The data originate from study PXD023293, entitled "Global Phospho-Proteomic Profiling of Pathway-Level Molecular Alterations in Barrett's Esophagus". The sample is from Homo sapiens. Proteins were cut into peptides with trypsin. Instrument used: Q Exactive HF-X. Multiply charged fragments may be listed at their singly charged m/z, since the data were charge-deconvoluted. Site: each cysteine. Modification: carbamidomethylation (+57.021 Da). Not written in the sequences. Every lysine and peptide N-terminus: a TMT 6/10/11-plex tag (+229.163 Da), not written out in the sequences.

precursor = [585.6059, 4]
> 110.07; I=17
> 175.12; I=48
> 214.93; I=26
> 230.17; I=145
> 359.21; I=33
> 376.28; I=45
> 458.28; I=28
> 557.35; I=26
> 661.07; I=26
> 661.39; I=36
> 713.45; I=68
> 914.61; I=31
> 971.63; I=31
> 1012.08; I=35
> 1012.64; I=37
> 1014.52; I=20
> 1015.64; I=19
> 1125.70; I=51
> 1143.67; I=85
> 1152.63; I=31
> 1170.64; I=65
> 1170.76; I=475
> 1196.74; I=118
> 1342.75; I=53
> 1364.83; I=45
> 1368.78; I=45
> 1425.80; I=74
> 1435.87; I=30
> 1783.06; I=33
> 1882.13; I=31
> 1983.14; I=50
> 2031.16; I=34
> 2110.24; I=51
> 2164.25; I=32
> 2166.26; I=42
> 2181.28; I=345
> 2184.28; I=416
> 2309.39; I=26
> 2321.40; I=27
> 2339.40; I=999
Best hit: EVVKGPGAPAASSPTRK
Chance of being right: 0.99
Modified residues: only the fixed ones; Theoretical neutral mass: 2338.3941 Da; Precursor error: +0.2 ppm; Share of listed intensity explained: 51%; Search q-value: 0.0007; Residues the ladder does not order: P6-G7, P9-A10, S12-R16
Peak labels:
> 110.07; I=17 unknown
> 175.12; I=48 unknown
> 214.93; I=26 unknown
> 230.17; I=145 intact tag
> 359.21; I=33 b1
> 376.28; I=45 y1
> 458.28; I=28 b2
> 557.35; I=26 b3
> 661.07; I=26 y16^3
> 661.39; I=36 unknown
> 713.45; I=68 y4-NH3
> 914.61; I=31 b4
> 971.63; I=31 b5
> 1012.08; I=35 unknown
> 1012.64; I=37 unknown
> 1014.52; I=20 unknown
> 1015.64; I=19 unknown
> 1125.70; I=51 b7
> 1143.67; I=85 y9
> 1152.63; I=31 unknown
> 1170.64; I=65 unknown
> 1170.76; I=475 unknown
> 1196.74; I=118 b8
> 1342.75; I=53 unknown
> 1364.83; I=45 b10
> 1368.78; I=45 y12
> 1425.80; I=74 y13
> 1435.87; I=30 b11
> 1783.06; I=33 y14
> 1882.13; I=31 y15
> 1983.14; I=50 unknown
> 2031.16; I=34 unknown
> 2110.24; I=51 unknown
> 2164.25; I=32 unknown
> 2166.26; I=42 unknown
> 2181.28; I=345 unknown
> 2184.28; I=416 unknown
> 2309.39; I=26 unknown
> 2321.40; I=27 unknown
> 2339.40; I=999 p